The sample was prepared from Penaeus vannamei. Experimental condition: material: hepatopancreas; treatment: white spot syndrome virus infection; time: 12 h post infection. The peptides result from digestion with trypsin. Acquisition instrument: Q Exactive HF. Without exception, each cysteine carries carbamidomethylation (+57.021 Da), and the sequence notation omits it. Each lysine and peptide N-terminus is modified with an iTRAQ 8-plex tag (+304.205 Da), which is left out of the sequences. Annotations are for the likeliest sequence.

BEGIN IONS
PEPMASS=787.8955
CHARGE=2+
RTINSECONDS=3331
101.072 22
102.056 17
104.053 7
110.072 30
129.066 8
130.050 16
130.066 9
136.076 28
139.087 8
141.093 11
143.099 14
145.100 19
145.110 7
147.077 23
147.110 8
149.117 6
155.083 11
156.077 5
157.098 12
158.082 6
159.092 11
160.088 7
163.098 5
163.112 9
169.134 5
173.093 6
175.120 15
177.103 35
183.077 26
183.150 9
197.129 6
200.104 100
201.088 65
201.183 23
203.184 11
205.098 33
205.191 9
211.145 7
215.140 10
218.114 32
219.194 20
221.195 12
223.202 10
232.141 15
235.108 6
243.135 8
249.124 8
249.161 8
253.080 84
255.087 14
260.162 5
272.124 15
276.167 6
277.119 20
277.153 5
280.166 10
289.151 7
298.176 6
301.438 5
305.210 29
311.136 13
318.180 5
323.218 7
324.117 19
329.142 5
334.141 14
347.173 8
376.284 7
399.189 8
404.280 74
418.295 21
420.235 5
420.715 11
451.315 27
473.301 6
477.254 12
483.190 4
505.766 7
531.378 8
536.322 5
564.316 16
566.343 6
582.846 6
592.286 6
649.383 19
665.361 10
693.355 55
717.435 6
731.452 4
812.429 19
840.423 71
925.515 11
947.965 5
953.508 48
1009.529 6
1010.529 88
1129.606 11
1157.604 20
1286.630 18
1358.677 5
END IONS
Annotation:
ion	m/z
immonium Q	101.07
immonium E	102.06
y2-H2O	200.10
y2-NH3	201.09
y2	218.11
y3-NH3	272.12
y3	289.15
internal-FLG	318.18
internal-GFE	334.14
a1	376.28
b1	404.28
a2	536.32
b2	564.32
a3	665.36
b3	693.36
a4	812.43
b4	840.42
a5	925.52
b5	953.51
b6	1010.53
a7	1129.61
b7	1157.60
b8	1286.63
Top hit: VCEFLGFEAQA
Confidence in the match: confident, 99%
Alternatives: none
Calculated mass: 1573.7753 Da | Error: +0.7 ppm | Intensity explained: 44% | Bond coverage: 9 of 10 | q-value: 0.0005 | Protein: NADPH--cytochrome P450 reductase (C7M84_005903, A0A3R7MG60) | Specificity: one end was not made by the enzyme